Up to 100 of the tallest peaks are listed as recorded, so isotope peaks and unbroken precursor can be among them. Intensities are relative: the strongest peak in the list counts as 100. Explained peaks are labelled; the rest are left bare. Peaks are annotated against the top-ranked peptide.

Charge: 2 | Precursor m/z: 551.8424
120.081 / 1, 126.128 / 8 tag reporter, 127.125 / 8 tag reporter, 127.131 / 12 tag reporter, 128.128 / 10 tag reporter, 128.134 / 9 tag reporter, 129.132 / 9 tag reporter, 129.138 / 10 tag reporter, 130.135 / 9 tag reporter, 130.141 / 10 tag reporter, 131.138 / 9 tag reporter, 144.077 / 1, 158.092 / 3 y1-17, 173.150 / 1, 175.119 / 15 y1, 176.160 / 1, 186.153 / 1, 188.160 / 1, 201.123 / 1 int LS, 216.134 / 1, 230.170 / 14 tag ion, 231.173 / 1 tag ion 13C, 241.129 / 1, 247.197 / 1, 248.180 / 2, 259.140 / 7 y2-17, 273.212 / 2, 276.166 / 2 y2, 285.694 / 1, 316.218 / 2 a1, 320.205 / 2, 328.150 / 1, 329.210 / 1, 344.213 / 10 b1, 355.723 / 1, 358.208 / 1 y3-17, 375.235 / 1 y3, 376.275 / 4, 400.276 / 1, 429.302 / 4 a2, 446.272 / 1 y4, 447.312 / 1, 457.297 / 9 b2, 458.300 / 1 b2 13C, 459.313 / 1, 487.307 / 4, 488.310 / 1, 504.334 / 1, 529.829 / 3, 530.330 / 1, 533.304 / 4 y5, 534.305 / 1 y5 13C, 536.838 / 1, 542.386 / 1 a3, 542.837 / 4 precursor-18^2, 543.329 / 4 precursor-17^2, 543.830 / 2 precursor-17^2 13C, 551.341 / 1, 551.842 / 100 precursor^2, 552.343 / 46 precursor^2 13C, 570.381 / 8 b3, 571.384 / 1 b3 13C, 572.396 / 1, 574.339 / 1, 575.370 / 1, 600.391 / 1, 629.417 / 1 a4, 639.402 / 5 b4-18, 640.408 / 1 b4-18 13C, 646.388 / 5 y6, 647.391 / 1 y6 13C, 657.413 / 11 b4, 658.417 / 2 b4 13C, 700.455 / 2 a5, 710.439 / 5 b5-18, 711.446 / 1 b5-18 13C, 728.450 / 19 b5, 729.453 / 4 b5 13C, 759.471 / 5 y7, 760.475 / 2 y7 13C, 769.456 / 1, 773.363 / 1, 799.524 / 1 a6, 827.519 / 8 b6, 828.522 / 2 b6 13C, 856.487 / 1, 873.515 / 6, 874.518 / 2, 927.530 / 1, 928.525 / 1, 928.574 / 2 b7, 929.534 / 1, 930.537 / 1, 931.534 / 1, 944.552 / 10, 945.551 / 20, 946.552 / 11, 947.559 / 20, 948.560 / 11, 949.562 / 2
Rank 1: (tmt)-NLLSAVTR
Probability: 0.99
Calculated monoisotopic mass: 1101.6709 Da | Error: -0.6 ppm | Share of listed intensity explained: 76% | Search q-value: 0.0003

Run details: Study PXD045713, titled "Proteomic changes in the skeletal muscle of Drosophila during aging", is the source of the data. organism=Drosophila melanogaster. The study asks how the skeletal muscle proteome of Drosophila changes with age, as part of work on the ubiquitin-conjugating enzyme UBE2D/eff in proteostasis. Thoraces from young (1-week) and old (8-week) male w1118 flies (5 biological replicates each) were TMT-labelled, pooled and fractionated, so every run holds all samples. Sample conditions: run type: fraction series; strain: w1118; material: thorax (skeletal muscle), male; mixed conditions: age 1 week and 8 weeks; fraction: 10. The proteins were cleaved with trypsin. Instrument: Orbitrap Fusion; fragmentation: HCD.